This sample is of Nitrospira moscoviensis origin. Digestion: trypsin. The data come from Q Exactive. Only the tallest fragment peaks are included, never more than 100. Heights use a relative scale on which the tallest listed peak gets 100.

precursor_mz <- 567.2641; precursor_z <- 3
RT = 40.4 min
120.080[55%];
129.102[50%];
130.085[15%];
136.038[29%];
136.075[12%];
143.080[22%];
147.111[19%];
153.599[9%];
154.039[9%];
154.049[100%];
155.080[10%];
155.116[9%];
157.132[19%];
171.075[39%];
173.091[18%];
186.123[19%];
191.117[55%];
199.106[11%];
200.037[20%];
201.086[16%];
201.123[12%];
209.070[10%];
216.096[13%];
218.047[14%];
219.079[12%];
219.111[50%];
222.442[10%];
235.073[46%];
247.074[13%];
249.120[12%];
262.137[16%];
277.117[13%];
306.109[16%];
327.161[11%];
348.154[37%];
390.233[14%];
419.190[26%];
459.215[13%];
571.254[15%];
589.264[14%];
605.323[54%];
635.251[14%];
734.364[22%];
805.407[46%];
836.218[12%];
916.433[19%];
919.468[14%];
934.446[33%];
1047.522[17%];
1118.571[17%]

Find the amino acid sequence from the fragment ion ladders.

The precursor at m/z 567.2641, charge 3+, has a neutral mass of 1698.770 Da.

Beginning at water plus a proton (19.018), read the y ions from the C-terminus:
y1 147.111: +128.093 = K
y2 262.137: +115.026 = D
y3 390.233: +128.096 = K
y5 605.323: +215.090 = possibly N + T, or Q + S
y6 734.364: +129.041 = E
y7 805.407: +71.043 = A
y8 934.446: +129.039 = E
y9 1047.522: +113.076 = L/I
y10 1118.571: +71.049 = A
Spacing between the final y ion and MH+: 581.21 = a gap of unknown composition

b series, read from the N-terminus, starting from a proton (1.007):
b2 235.073: +234.066 = possibly C + M, or M(+15.99) + S
b3 306.109: +71.036 = A

From b 306.109, y 1118.571 and the neutral mass: 276.11 = possibly E + F

That gives (234.066 Da)A(276.11 Da)ALEAE(215.090 Da)KDK; these steps do not settle the rest. L is written for L/I.

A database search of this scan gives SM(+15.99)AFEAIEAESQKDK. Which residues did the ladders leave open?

234.066: SM(+15.99), 234.067 by calculation
276.11: FE, 276.111 by calculation
215.090: SQ, 215.091 by calculation
Whole peptide: calculated 1698.777 Da, measured 1698.770.

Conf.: very strong, 99%
Fragment matches: y1 = 147.111 | y2 = 262.137 | y3 = 390.233 | y5 = 605.323 | y6 = 734.364 | y7 = 805.407 | y8 = 934.446 | y9 = 1047.522 | y10 = 1118.571 | b2 = 235.073 | b3 = 306.109 | y1-H2O = 129.102 | y1-NH3 = 130.085 | y8-H2O = 916.433 | y8-NH3²⁺ = 459.215 | b2-CH4SO = 171.075 | b6-H2O = 635.251 | int AFE = 348.154 | int AFEA = 419.190 | F immonium = 120.080